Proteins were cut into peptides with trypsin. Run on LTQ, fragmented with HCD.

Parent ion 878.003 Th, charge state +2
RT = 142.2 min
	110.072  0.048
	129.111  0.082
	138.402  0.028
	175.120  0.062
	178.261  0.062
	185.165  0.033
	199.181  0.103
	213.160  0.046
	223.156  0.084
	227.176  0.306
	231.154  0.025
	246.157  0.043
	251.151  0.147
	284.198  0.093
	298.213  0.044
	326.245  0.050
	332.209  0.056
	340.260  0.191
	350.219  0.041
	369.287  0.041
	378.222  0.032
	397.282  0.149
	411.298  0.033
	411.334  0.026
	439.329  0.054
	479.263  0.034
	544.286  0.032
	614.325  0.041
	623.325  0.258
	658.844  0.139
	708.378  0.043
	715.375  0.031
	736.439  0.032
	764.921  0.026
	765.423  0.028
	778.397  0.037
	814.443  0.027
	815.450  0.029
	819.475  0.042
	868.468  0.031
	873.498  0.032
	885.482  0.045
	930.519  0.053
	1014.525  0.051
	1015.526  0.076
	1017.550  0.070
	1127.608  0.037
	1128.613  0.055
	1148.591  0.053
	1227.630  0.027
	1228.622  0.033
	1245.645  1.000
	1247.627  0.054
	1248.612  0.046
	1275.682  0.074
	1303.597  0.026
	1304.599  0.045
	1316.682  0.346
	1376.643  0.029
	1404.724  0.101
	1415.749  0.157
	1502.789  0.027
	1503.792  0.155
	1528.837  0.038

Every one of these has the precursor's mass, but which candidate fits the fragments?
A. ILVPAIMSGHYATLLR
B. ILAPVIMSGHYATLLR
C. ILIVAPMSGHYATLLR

The answer is C. Tally of matched b and y ions: 11 for A, 10 for B and 17 for C.

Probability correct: 99%
Labelled peaks: {"imm H": 110.072, "y1": 175.120, "internal IV-CO": 185.165, "a2": 199.181, "internal IV": 213.160, "b2": 227.176, "internal IVA": 284.198, "internal LIV": 326.245, "b3": 340.260, "internal LIVA": 397.282, "a4": 411.334, "b4": 439.329, "y11-H2O²⁺": 614.325, "y11²⁺": 623.325, "y12²⁺": 658.844, "y13²⁺": 708.378, "y6": 736.439, "y14²⁺": 764.921, "y14²⁺ iso1": 765.423, "y7": 873.498, "y8": 930.519, "y9": 1017.550, "y10": 1148.591, "y11-H2O": 1227.630, "y11-NH3": 1228.622, "y11": 1245.645, "y12": 1316.682, "y13": 1415.749, "y14": 1528.837}